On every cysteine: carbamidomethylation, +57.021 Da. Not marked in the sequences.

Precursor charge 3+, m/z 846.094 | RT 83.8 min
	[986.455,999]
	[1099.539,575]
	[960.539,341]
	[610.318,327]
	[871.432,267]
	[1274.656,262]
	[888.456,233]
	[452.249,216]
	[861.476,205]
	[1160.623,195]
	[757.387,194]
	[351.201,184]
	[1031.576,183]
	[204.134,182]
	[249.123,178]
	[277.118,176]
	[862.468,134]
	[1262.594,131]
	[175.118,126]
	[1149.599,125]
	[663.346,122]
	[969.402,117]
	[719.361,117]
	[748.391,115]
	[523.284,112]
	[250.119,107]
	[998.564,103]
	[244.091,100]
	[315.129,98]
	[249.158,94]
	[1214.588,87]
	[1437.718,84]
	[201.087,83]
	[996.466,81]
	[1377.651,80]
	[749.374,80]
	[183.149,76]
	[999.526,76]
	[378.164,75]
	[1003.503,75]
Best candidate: FETLKEIVAENYIDNFSATFGK (almost certain)
Mods: none
Calculated mass: 2535.2533 Da
Share of listed intensity explained: 76%
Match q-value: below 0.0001
Protein match: Uncharacterized protein (107981147, A0A7M7J0H0)
Location: 231-252
Species: Nasonia vitripennis
Precursor neutral mass: 2535.260 Da
Order not fixed by the main ion series: F1-E2, L4-E6, G21-K22
Explained peaks:
201.087 → int. AE
204.134 → y2
244.091 → int. EN
249.123 → a2
277.118 → b2
315.129 → int. AEN
351.201 → y3
378.164 → b3
452.249 → y4
523.284 → y5
610.318 → y6
719.361 → b12^2+
748.391 → b6
757.387 → y7
861.476 → b7
871.432 → y8
960.539 → b8
986.455 → y9
1031.576 → b9
1099.539 → y10
1160.623 → b10
1262.594 → y11
1274.656 → b11
1437.718 → b12

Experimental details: Taxon: Nasonia vitripennis. Proteolytic enzyme: trypsin. Instrument | Q Exactive HF.